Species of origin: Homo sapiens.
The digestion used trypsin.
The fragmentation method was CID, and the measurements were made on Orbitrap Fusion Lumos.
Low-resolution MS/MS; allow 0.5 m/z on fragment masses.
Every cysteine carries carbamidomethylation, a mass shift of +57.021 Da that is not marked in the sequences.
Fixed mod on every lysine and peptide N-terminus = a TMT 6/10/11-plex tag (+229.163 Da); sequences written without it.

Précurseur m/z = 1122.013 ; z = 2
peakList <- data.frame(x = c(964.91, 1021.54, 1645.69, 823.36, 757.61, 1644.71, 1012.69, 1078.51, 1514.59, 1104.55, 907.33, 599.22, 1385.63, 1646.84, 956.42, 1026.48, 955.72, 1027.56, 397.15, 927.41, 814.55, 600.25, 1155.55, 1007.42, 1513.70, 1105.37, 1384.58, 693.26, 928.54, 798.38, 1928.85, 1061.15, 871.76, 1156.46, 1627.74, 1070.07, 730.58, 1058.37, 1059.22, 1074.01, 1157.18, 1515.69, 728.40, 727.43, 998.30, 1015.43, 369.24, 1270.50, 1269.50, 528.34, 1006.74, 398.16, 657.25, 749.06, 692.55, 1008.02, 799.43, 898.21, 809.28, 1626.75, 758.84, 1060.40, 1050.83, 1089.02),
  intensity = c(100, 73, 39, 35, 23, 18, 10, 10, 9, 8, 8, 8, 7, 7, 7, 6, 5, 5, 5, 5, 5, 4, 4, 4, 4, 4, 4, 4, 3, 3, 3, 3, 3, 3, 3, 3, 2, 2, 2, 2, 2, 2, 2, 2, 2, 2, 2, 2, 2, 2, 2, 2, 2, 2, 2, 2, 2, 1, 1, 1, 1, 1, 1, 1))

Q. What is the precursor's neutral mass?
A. 2242.011 Da, where the mass equals 2 times (m/z − 1.00728).

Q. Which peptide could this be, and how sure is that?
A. SHCIAEVENDEMPADLPS
Match confidence: confident

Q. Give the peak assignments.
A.
- 599.22: y6
- 727.43: b4
- 798.38: b5
- 927.41: b6
- 1026.48: b7
- 1155.55: b8
- 1384.58: b10
- 1513.70: b11
- 757.61: b11(2+)
- 1644.71: b12
- 823.36: b12(2+)
- 964.91: b15(2+)
- 956.42: y9-H2O
- 1627.74: b12-NH3
- 1012.69: b16-NH3(2+)
- 799.43: b5 13C
- 928.54: b6 13C
- 1027.56: b7 13C
- 1156.46: b8 13C

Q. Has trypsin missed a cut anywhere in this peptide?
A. The peptide contains none.

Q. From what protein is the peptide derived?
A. Albumin (ALB, P02768), residues 311 to 328.